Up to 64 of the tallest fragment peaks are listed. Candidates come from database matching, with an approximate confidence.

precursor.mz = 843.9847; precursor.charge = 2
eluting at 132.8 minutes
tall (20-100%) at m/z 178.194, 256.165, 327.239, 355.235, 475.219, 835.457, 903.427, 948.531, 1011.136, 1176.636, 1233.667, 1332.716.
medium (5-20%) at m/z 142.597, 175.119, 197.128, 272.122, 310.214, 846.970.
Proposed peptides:
- AAIVVGVELPVYDITK (fairly high)
PTMs: none | Matched intensity: 76% | Cleavages seen: 6 of 15 | Measured neutral mass: 1685.955 Da
Assignments:
| m/z | ion |
|---|---|
| 197.13 | internal PV |
| 256.17 | b3 |
| 310.21 | internal LPV |
| 327.24 | a4 |
| 355.24 | b4 |
| 475.22 | internal PVYD |
| 835.46 | y7 |
| 948.53 | y8 |
| 1176.64 | y10 |
| 1233.67 | y11 |
| 1332.72 | y12 |

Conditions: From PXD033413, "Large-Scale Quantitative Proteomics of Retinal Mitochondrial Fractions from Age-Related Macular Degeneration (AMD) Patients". This sample is of Homo sapiens origin. RPE pellets freeze/thawed, differential centrifugation to organelle-enriched fraction; surfactant cocktail extraction, precipitation, on-pellet tryptic digestion; nano-LC (65 cm C18, 180 min) Orbitrap Fusion Lumos DDA, HCD, 240k MS1 (IonStar label-free). Enzymatic digestion was performed using trypsin. Analysis was carried out on Orbitrap Fusion Lumos.